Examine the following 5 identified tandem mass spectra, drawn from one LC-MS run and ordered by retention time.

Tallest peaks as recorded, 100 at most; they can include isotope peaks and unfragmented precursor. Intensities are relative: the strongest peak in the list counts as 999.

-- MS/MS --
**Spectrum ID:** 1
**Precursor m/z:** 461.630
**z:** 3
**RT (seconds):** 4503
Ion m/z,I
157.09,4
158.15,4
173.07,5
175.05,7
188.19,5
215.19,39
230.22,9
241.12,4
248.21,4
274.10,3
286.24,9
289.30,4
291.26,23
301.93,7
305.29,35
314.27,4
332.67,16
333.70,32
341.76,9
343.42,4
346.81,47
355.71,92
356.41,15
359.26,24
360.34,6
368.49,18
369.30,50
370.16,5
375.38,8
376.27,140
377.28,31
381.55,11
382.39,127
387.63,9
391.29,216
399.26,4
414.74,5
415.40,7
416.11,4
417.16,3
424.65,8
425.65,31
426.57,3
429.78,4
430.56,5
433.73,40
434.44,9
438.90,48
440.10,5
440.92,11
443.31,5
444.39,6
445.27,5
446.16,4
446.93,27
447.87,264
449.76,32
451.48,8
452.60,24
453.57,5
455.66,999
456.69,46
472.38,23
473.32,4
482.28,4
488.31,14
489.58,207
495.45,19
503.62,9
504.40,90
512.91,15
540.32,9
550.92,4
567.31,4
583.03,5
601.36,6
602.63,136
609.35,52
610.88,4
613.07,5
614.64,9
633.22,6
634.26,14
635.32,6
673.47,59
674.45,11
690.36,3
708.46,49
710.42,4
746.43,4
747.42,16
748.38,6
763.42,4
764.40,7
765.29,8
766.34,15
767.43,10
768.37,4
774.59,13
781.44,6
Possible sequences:
  [TMT6plex]-ELHTALLK[TMT6plex], confident
Mods: a TMT 6/10/11-plex tag on the N-terminus and a TMT 6/10/11-plex tag on K8
Calculated mass: 1381.8699 Da
Bond coverage: 5 of 7
Specificity: one end was not made by the enzyme
Peak labels:
b_3²⁺ 305.29
b_4-H2O²⁺ 346.81
b_4²⁺ 355.71
y_1 376.27
y_1 M+1 377.28
b_5-H2O²⁺ 382.39
b_5²⁺ 391.29
b_6-H2O²⁺ 438.90
b_6²⁺ 447.87
prec-H2O³⁺ 455.66
y_2 489.58
y_3 602.63
b_3 609.35
y_4 673.47
y_4 M+1 674.45

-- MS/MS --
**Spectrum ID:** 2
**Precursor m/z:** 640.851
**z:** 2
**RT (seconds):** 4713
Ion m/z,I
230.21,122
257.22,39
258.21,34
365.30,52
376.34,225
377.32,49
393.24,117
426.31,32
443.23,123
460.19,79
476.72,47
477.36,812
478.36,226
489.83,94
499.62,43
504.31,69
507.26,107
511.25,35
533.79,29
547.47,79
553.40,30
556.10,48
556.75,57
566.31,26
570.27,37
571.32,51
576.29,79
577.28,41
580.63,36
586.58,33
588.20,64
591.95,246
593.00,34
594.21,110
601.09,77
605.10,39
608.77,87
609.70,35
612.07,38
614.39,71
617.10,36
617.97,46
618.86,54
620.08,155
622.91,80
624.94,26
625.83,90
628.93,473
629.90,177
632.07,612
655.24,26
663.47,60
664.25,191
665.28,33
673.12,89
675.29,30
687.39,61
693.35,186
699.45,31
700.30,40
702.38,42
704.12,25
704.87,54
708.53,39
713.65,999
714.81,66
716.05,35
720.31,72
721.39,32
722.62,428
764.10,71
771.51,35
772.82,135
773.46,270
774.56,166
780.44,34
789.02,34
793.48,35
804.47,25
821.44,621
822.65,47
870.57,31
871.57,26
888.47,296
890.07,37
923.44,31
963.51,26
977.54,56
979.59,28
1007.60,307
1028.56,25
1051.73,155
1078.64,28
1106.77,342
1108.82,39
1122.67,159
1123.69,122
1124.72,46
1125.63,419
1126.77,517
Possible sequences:
  [TMT6plex]-YNSVQWVR, confident
Mods: a TMT 6/10/11-plex tag on the N-terminus
Calculated mass: 1279.6876 Da
Bond coverage: 7 of 7
Specificity: one end was not made by the enzyme
Peak labels:
y_2-NH3 257.22
a_1 365.30
b_1 393.24
y_3-NH3 443.23
y_3 460.19
b_2 507.26
a_3 566.31
y_4-NH3 571.32
b_3-H2O 576.29
b_3 594.21
prec-H2O²⁺ 632.07
y_5 687.39
b_4 693.35
b_5-NH3 804.47
b_5 821.44
y_7-H2O 870.57
y_7 888.47
b_6 1007.60
b_7 1106.77

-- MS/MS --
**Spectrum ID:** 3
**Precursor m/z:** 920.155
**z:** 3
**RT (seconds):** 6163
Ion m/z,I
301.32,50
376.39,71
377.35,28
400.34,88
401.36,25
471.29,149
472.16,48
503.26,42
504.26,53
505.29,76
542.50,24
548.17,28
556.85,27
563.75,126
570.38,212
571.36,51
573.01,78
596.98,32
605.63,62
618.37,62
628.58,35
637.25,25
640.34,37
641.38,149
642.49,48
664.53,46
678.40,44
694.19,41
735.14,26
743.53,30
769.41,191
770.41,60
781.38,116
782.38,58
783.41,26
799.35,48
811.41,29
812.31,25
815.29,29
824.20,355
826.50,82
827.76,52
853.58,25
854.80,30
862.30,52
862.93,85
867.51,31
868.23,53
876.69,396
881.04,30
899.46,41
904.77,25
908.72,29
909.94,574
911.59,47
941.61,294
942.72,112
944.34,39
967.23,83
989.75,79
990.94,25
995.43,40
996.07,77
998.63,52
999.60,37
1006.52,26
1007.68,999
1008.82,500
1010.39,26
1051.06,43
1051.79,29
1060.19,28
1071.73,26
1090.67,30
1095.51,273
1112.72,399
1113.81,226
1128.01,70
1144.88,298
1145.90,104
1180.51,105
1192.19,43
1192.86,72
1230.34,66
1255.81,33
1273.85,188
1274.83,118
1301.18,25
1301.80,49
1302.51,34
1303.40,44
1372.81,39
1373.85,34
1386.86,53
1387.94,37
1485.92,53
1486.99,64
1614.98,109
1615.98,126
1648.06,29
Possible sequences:
  [TMT6plex]-AVAVAQGN[Deamidated]GNPYIEHPEYLEK[TMT6plex], confident
Mods: a TMT 6/10/11-plex tag on the N-terminus, deamidation on N8 and a TMT 6/10/11-plex tag on K21
Calculated mass: 2757.4379 Da
Bond coverage: 17 of 20
Peak labels:
b_1 301.32
y_1 376.39
b_2 400.34
b_2 M+1 401.36
b_3 471.29
b_3 M+1 472.16
y_2 505.29
b_4 570.38
b_4 M+1 571.36
y_3 618.37
b_5 641.38
b_5 M+1 642.49
b_6 769.41
b_6 M+1 770.41
y_4 or y_19-H2O³⁺ 781.38
y_11²⁺ 824.20
b_7 826.50
b_15²⁺ 876.69
y_12²⁺ 881.04
y_13²⁺ 909.94
b_8 941.61
b_8 M+1 942.72
y_14²⁺ 967.23
b_9 998.63
b_9 M+1 999.60
y_6 1007.68
y_6 M+1 1008.82
y_17²⁺ 1095.51
b_10 1112.72
b_10 M+1 1113.81
y_18²⁺ or y_7 1144.88
y_19²⁺ 1180.51
b_20²⁺ 1192.19
y_8-H2O 1255.81
y_8 1273.85
y_8 M+1 1274.83
b_12 1372.81
b_12 M+1 1373.85
y_9 1386.86
y_9 M+1 1387.94
b_13 1485.92
b_14 1614.98
b_14 M+1 1615.98

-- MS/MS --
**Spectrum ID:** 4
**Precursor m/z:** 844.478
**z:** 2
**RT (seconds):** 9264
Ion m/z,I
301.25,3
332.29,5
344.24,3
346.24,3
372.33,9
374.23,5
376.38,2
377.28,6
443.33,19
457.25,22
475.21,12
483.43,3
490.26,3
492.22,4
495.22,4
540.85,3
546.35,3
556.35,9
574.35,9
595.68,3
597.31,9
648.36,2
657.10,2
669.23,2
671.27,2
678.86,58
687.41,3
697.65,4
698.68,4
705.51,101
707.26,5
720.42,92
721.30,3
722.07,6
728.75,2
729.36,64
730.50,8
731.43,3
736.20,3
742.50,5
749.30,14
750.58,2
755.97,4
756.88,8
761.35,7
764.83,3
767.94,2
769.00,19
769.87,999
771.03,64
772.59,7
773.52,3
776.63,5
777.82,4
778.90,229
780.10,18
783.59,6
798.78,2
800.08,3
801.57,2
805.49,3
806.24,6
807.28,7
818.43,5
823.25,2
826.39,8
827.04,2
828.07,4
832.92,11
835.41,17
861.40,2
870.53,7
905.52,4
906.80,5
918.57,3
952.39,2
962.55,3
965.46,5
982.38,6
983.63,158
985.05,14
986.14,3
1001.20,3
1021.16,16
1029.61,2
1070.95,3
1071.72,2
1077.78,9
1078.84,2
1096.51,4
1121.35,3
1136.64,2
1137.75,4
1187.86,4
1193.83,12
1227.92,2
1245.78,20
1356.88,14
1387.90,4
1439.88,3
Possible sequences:
  [TMT6plex]-AAAPENSLPLYTVL, probable
Mods: a TMT 6/10/11-plex tag on the N-terminus
Calculated mass: 1686.9395 Da
Bond coverage: 2 of 13
Specificity: one end was not made by the enzyme
Peak labels:
y_6 705.51
b_8 983.63
y_11 1245.78

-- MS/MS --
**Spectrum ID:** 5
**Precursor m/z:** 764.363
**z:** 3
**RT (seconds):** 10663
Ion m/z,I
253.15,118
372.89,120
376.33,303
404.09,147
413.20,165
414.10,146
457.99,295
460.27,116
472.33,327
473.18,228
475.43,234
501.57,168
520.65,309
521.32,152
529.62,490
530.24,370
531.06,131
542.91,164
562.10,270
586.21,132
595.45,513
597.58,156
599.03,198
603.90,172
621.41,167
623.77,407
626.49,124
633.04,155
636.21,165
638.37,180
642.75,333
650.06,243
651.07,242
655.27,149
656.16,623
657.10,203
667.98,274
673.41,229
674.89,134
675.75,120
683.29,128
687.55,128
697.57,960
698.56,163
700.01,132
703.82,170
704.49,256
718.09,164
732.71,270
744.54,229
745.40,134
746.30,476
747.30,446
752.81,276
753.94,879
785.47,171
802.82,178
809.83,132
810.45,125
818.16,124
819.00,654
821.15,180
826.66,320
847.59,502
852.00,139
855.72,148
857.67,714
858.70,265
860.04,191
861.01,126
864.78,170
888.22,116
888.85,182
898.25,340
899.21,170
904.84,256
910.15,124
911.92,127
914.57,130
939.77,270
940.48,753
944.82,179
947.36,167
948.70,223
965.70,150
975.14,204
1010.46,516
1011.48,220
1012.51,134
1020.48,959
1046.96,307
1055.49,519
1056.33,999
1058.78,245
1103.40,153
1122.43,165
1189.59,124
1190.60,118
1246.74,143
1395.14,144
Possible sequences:
  [TMT6plex]-LGLC[Carbamidomethyl]ALGSGMGFLEGDAC[Carbamidomethyl]AY, probable
Mods: a TMT 6/10/11-plex tag on the N-terminus, carbamidomethylation on C4 and carbamidomethylation on C18
Calculated mass: 2290.0635 Da
Bond coverage: 12 of 19
Specificity: one end was not made by the enzyme
Peak labels:
y_2 253.15
y_3 413.20
b_10²⁺ 595.45
y_5 599.03
b_11²⁺ 623.77
b_4-H2O 655.27
y_6 656.16
y_6 M+1 657.10
b_4 673.41
b_12²⁺ 697.57
b_13²⁺ 753.94
b_6 857.67
b_6 M+1 858.70
y_8 898.25
y_8 M+1 899.21
b_7 914.57
b_18²⁺ 1020.48
b_19²⁺ 1055.49
b_10 1189.59
b_11 1246.74

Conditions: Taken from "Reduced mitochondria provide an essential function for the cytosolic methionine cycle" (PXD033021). Source organism: Paratrimastix pyriformis. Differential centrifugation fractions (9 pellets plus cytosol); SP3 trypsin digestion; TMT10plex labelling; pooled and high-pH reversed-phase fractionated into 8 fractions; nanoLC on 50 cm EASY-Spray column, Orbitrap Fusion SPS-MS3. Experimental condition: material: cells; tmt channels: differential centrifugation subcellular fractions (LOPIT). Enzyme: trypsin. The measurements used Orbitrap Fusion as the mass spectrometer and CID for fragmentation. Fragments were measured at unit resolution, so match them within 0.5 m/z.